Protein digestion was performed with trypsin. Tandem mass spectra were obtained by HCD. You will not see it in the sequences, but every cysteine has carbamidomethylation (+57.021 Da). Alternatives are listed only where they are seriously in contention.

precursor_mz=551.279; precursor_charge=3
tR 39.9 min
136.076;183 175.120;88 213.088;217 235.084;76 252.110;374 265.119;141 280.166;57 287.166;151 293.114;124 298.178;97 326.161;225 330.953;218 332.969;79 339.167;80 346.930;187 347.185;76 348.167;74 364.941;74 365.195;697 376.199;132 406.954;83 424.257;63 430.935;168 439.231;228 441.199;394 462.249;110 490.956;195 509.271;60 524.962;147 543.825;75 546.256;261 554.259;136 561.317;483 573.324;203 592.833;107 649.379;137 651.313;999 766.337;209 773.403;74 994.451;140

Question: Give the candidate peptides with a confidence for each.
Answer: NHLPVPN[Deamidated]LDPDTYR, 0.99

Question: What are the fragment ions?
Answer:
m/z 175.120: y1
m/z 439.231: y3
m/z 554.259: y4
m/z 651.313: y5
m/z 326.161: y5^2
m/z 766.337: y6
m/z 994.451: y8
m/z 546.256: y9^2
m/z 252.110: b2
m/z 365.195: b3
m/z 462.249: b4
m/z 561.317: b5
m/z 773.403: b7
m/z 235.084: b2-NH3
m/z 347.185: b3-H2O
m/z 348.167: b3-NH3
m/z 213.088: int(PN[Deamidated])
m/z 265.119: int(TY)
m/z 441.199: int(PN[Deamidated]LD)
m/z 136.076: immonium Y

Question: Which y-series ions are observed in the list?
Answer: y1, y3, y4, y5, y6, y8 and y9.

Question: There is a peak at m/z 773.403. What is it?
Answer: Peak m/z 773.403 -> b7: the first 7 residues (NHLPVPN), charge 1+.